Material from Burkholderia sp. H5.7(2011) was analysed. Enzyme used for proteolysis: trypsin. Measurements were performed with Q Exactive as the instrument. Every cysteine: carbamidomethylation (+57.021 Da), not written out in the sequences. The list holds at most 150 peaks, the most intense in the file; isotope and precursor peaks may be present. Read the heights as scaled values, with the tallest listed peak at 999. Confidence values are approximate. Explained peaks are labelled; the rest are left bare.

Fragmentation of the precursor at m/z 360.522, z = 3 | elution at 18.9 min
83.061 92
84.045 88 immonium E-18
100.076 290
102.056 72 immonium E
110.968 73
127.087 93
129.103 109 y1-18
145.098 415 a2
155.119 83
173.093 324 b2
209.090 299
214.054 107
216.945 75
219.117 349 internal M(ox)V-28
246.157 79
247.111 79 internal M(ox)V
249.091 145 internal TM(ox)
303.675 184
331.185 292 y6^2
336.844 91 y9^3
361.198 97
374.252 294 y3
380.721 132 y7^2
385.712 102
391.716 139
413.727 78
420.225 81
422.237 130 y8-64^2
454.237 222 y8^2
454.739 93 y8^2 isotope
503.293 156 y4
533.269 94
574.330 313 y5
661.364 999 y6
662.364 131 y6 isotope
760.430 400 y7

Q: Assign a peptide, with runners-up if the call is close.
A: ATM(ox)VSAEARK (0.99)